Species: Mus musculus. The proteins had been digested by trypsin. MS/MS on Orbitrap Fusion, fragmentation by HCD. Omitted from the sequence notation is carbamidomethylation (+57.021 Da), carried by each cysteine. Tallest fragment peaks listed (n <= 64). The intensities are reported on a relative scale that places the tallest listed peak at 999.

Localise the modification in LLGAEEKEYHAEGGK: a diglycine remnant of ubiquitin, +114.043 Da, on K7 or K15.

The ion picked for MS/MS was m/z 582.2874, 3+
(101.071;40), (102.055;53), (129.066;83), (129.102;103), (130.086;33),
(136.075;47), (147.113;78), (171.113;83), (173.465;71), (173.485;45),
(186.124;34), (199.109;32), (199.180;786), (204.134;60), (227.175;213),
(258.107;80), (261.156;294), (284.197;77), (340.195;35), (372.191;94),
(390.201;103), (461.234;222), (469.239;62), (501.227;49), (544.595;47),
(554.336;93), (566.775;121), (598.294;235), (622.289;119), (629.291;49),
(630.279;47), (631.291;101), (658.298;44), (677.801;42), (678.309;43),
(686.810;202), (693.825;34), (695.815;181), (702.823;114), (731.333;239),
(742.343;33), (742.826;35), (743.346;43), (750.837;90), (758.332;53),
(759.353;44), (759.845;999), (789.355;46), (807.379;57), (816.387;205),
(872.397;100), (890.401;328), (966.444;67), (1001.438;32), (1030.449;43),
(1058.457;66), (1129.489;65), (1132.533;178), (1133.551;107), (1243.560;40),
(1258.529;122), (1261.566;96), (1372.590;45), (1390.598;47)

Modification site K7, peptide LLGAEEK[GG]EYHAEGGK. The fragment evidence, y(5)+ at 461.234, y(6)+ at 598.294 and y(8)+ at 890.401, agrees with K7 but not with K15.

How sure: 0.99
Fragment matches: int. GA-CO at 101.071; immonium E at 102.055; int. GA at 129.066; y(1)-H2O+ at 129.102; y(1)-NH3+ at 130.086; immonium Y at 136.075; y(1)+ at 147.113; int. LG at 171.113; y(2)-H2O+ at 186.124; a(2)+ at 199.180; y(2)+ at 204.134; b(2)+ at 227.175; int. GAE at 258.107; y(3)+ at 261.156; b(3)+ at 284.197; y(4)-H2O+ at 372.191; y(4)+ at 390.201; y(5)+ at 461.234; int. EEK[GG] at 501.227; y(14)+++ at 544.595; y(9)++ at 566.775; y(6)+ at 598.294; y(10)-H2O++ at 622.289; y(10)++ at 631.291; y(11)-H2O++ at 686.810; y(11)++ at 695.815; y(12)++ at 731.333; y(7)-H2O+ at 743.346; y(13)-H2O++ at 750.837; y(13)++ at 759.845; y(14)-H2O++ at 807.379; y(14)++ at 816.387; y(8)-H2O+ at 872.397; y(8)+ at 890.401; y(9)+ at 1132.533; y(10)-H2O+ at 1243.560